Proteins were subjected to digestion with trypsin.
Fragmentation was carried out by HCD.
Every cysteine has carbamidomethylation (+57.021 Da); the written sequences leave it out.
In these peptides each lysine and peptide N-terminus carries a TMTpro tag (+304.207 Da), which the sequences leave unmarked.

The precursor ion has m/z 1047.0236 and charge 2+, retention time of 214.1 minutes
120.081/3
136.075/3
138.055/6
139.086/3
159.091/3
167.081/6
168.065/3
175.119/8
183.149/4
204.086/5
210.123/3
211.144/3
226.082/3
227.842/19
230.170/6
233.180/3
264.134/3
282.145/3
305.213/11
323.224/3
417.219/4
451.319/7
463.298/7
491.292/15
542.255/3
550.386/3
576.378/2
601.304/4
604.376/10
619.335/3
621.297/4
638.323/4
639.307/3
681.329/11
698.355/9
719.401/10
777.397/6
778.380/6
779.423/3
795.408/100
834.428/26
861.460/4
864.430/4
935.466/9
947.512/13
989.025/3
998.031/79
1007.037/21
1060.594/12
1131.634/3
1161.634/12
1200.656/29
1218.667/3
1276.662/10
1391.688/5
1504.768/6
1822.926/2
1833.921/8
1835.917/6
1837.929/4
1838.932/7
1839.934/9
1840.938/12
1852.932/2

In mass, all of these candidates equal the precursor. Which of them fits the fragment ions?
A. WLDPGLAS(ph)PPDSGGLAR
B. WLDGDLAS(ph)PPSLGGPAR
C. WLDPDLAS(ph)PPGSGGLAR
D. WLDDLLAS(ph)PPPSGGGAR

Which one? D, WLDDLLAS(ph)PPPSGGGAR. b and y ions with a match: 5 for A, 4 for B, 5 for C and 12 for D.

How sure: very high
Marked peaks: 175.119 (y1), 417.219 (y5), 601.304 (y7), 698.355 (y8), 795.408 (y9), 491.292 (b1), 604.376 (b2), 719.401 (b3), 834.428 (b4), 947.512 (b5), 1060.594 (b6), 1131.634 (b7), 681.329 (y8-NH3), 777.397 (y9-H2O), 778.380 (y9-NH3), 864.430 (y10-H3PO4), 935.466 (y11-H3PO4), 1161.634 (y13-H3PO4), 1276.662 (y14-H3PO4), 1391.688 (y15-H3PO4), 1504.768 (y16-H3PO4), 1200.656 (b8-H3PO4), 463.298 (a1), 576.378 (a2), 998.031 (prec-H3PO4++), 264.134 (internal PPS-H2O), 282.145 (internal PPS), 159.091 (imm. W), 305.213 (intact tag)